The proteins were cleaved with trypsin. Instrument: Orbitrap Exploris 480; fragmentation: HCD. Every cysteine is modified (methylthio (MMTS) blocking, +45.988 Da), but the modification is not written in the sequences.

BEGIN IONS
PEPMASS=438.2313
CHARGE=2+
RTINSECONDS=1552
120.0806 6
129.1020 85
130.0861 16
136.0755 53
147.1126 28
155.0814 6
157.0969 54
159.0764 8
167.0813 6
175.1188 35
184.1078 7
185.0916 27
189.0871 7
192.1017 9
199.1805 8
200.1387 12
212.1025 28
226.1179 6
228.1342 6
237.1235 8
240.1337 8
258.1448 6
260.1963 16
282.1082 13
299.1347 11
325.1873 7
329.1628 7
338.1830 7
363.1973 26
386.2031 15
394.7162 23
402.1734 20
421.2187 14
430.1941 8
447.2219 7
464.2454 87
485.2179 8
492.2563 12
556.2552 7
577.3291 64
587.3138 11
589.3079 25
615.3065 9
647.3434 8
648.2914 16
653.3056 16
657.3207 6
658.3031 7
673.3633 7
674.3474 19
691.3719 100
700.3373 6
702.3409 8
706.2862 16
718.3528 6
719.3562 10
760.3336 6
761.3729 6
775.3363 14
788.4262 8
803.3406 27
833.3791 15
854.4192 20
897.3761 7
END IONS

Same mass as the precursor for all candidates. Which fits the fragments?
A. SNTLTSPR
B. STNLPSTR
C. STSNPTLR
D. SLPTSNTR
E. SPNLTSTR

E. The counts of b and y ions that match are 3 for A, 5 for B, 4 for C, 3 for D and 9 for E.

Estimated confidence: near certain, 99%
Annotated peaks:
157.0969: a2
167.0813: b2-H2O
175.1188: y1
184.1078: internal PN-CO
185.0916: b2
189.0871: internal TS
200.1387: internal NL-CO
212.1025: internal PN
228.1342: internal NL
282.1082: b3-NH3
299.1347: b3
325.1873: internal PNL
363.1973: y3
386.2031: y7-NH3++
394.7162: y7++
447.2219: y4-NH3
464.2454: y4
577.3291: y5
673.3633: y6-H2O
674.3474: y6-NH3
691.3719: y6
788.4262: y7